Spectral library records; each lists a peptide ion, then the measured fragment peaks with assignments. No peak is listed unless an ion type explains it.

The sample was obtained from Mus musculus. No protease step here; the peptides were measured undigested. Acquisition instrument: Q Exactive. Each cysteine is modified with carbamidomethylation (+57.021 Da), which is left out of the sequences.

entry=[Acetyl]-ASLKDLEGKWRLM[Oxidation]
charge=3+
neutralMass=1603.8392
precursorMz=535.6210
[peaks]
102.055 39 (Imm-E)
114.055 56 (b1)
159.091 34 (Imm-W)
166.052 31 (y1)
173.128 70 (int(SL-CO))
186.123 70 (int(GK))
201.086 45 (b2)
201.123 31 (int(SL))
435.236 53 (y3)
486.254 33 (int(KDLE))
621.315 306 (y4)
670.373 48 (b6)
742.434 100 (y6-CH4SO)
749.407 43 (y5)
806.431 324 (y6)
935.468 34 (y7)
1048.550 119 (y8)
1099.583 55 (y9-CH4SO)
1163.584 138 (y9)
1227.676 136 (y10-CH4SO)
1273.676 59 (y10-H2O)
1291.677 340 (y10)
1404.761 131 (y11)
1427.790 130 (y12-CH4SO)
1473.773 29 (y12-H2O)
1491.791 428 (y12)
1604.843 999 (precursor)
//
Estimated confidence: 99%

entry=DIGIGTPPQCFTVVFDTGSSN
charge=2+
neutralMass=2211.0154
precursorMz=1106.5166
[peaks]
120.081 501 (Imm-F)
133.061 365 (y1)
201.123 280 (a2)
202.082 208 (y2-H2O)
220.093 473 (y2)
229.119 209 (b2)
286.140 600 (b3)
307.123 183 (y3)
323.170 209 (int(PPQ))
346.135 226 (y4-H2O)
364.148 231 (y4)
465.194 547 (y5)
529.297 279 (a6)
539.281 487 (b6-H2O)
557.291 563 (b6)
580.220 339 (y6)
630.268 232 (int(PPQCF))
727.287 606 (y7)
731.314 342 (int(PPQCFT))
826.350 390 (y8)
1368.661 237 (b13-H2O)
1655.742 999 (y15)
//
Estimated confidence: 99%

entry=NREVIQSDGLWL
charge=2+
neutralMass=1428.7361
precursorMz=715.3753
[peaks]
101.070 58 (Imm-Q)
102.055 49 (Imm-E)
132.102 47 (y1)
159.091 825 (Imm-W)
242.149 109 (int(IQ))
311.171 116 (int(IQS-H2O))
318.181 286 (y2)
329.181 55 (int(IQS))
373.172 61 (int(SDGL))
499.261 67 (b4)
612.344 139 (b5)
706.373 35 (precursor-H2O(2+))
740.403 148 (b6)
942.462 151 (b8)
999.484 452 (b9)
1084.574 373 (a10)
1095.544 56 (b10-NH3)
1112.567 999 (b10)
//
Estimated confidence: 99%

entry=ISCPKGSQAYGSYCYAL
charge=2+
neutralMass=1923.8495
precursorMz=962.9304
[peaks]
133.043 395 (Imm-C(cam))
136.075 999 (Imm-Y)
207.112 145 (int(AY-CO))
226.154 154 (int(PK))
235.107 316 (int(AY))
296.105 207 (int(YC-CO))
324.100 333 (int(YC))
343.142 264 (b3-H2O)
366.201 100 (y3)
395.137 358 (int(CYA))
526.228 128 (y4)
618.786 89 (b12(2+))
691.308 125 (b13-H2O(2+))
730.345 105 (b7)
858.411 181 (b8)
929.444 244 (b9)
1092.511 231 (b10)
1149.516 87 (b11)
1218.534 415 (b12-H2O)
1236.544 146 (b12)
1399.600 255 (b13)
1450.623 243 (y13-NH3)
1559.630 316 (b14)
//
Estimated confidence: 99%